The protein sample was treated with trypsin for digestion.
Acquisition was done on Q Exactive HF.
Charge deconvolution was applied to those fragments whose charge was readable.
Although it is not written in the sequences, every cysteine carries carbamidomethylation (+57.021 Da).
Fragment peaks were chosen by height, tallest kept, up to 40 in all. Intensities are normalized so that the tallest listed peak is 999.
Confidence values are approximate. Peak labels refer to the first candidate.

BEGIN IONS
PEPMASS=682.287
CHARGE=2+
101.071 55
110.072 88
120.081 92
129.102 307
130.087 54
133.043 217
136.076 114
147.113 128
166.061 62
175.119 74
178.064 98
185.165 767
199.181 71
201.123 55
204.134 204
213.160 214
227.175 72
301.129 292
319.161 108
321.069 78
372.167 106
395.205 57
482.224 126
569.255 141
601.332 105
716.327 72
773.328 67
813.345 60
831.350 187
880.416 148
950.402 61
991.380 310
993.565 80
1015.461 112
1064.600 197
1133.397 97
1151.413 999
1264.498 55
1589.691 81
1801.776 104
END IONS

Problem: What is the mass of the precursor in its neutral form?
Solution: 1362.559 Da. Working: subtract the proton mass 1.00728 from the m/z, then multiply by 2.

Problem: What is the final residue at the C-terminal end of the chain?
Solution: Residue: lysine (K).

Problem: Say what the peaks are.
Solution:
147.113: y1
204.134: y2
319.161: y3
482.224: y4
569.255: y5
716.327: y6
831.350: y7
991.380: y8
1151.413: y9
1264.498: y10
213.160: b2
129.102: y1-H2O
130.087: y1-NH3
813.345: y7-H2O
1133.397: y9-H2O
185.165: a2
321.069: internal-CC
120.081: immonium F
133.043: immonium C(cam)
136.076: immonium Y

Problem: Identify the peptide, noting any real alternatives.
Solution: VICCS(+27.99)FSYDGK - 0.90

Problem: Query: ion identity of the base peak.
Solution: Assignment for m/z 1151.413: y9, i.e. the last 9 residues (CCSFSYDGK), charge 1+.